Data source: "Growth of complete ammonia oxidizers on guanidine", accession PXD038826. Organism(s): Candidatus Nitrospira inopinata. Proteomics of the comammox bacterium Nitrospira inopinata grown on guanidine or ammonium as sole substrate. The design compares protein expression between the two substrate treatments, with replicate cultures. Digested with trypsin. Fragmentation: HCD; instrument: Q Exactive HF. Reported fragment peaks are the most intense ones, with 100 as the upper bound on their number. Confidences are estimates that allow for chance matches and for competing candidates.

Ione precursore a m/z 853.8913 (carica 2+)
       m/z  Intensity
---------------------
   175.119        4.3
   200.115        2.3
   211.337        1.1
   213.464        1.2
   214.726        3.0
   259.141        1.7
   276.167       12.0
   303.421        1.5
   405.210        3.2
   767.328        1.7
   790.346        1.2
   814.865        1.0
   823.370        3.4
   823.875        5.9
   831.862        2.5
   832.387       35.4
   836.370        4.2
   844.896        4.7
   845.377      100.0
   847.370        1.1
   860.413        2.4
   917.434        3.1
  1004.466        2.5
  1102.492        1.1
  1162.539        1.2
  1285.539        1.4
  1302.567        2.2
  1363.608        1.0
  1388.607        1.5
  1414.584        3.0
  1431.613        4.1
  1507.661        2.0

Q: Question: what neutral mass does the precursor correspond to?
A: Computed: 1705.768 Da. Method: (m/z − 1.00728) × 2.

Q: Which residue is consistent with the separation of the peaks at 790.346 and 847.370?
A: A difference of 57.024 is observed; it matches glycine (G), residue mass 57.021.

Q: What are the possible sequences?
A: [Carbamyl]-RGSGGSGTSGPSAAEETR
Confidence: 85%

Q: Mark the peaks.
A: 175.119 -> y1; 276.167 -> y2; 405.210 -> y3; 860.413 -> y8; 917.434 -> y9; 1004.466 -> y10; 1162.539 -> y12; 1363.608 -> y15; 1507.661 -> y17; 200.115 -> b1; 790.346 -> b9; 847.370 -> b10; 1102.492 -> b13; 1302.567 -> b15; 1431.613 -> b16; 259.141 -> y2-NH3; 1285.539 -> b15-NH3; 1414.584 -> b16-NH3; 845.377 -> prec-NH3++

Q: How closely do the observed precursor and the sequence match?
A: m/z calculated: 853.8881. Resulting error: +3.8 ppm.

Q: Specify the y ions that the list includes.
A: y1, y2, y3, y8, y9, y10, y12, y15 and y17.

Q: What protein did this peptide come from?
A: DUF1844 domain-containing protein (NITINOP_2229, A0A0S4KRV4), residues 14 to 31.